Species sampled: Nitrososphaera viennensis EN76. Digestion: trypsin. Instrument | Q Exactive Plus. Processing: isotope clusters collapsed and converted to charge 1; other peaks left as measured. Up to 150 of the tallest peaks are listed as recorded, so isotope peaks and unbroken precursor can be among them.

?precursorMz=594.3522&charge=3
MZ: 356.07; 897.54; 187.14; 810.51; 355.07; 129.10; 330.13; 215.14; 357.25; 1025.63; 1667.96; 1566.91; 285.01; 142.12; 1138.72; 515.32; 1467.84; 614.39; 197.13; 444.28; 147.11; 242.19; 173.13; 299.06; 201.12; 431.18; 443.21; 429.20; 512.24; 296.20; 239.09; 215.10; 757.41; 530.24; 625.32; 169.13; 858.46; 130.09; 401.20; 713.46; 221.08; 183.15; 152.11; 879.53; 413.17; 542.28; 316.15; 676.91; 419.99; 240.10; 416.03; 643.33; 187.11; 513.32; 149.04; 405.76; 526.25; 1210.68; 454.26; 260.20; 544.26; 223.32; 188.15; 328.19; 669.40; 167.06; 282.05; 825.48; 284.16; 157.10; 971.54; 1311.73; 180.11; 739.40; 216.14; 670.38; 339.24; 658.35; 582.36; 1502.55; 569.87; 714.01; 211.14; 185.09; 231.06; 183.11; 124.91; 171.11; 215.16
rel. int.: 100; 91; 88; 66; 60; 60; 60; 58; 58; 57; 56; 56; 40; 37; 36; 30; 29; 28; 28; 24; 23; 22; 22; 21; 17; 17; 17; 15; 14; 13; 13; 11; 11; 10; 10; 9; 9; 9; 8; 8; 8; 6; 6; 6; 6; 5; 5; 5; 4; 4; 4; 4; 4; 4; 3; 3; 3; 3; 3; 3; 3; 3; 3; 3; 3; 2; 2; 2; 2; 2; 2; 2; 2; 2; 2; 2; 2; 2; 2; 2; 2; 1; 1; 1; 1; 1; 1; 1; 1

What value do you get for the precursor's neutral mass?
A neutral mass of 1780.035 Da follows from (m/z − 1.00728) × 3.

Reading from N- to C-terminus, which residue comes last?
K (lysine).

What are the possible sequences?
ITVDDVLKSPVVASPLK (very high, 99%)

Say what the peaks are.
| m/z | ion |
|---|---|
| 129.10 | y1-H2O |
| 130.09 | y1-NH3 |
| 147.11 | y1 |
| 157.10 | SP-CO internal |
| 171.11 | VA internal |
| 173.13 | TV-CO internal |
| 183.11 | TV-H2O internal |
| 183.15 | PL-CO internal |
| 185.09 | SP internal |
| 187.11 | VD-CO internal |
| 187.14 | a2 |
| 188.15 | a2 iso1 |
| 197.13 | b2-H2O |
| 201.12 | TV internal |
| 211.14 | PL internal |
| 215.10 | VD internal |
| 215.14 | b2 |
| 231.06 | DD internal |
| 242.19 | y2-H2O |
| 260.20 | y2 |
| 284.16 | SPV internal |
| 296.20 | b3-H2O |
| 316.15 | TVD internal |
| 328.19 | DVL internal |
| 330.13 | VDD internal |
| 339.24 | y3-H2O |
| 357.25 | y3 |
| 405.76 | y8^2 |
| 429.20 | VDDV internal |
| 431.18 | TVDD internal |
| 443.21 | DDVL internal |
| 444.28 | y4 |
| 454.26 | PVVAS internal |
| 513.32 | y10^2 |
| 515.32 | y5 |
| 526.25 | b5-H2O |
| 544.26 | b5 |
| 614.39 | y6 |
| 625.32 | b6-H2O |
| 643.33 | b6 |
| 676.91 | y13^2 |
| 713.46 | y7 |
| 810.51 | y8 |
| 825.48 | y16-H2O^2 |
| 879.53 | y9-H2O |
| 897.54 | y9 |
| 971.54 | b9 |
| 1025.63 | y10 |
| 1138.72 | y11 |
| 1467.84 | y14 |
| 1566.91 | y15 |
| 1667.96 | y16 |

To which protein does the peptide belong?
Acetoacetyl-CoA thiolase (NVIE_020330, A0A060HM92), residues 187 to 203.

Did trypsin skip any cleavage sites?
Yes, 1: after K8.

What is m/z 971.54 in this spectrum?
Ion: b9. m/z: 971.54. Corresponds to the first 9 residues (ITVDDVLKS), charge 1+.

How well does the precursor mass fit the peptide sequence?
Compared with the calculated m/z (594.3521), the error amounts to +0.1 ppm.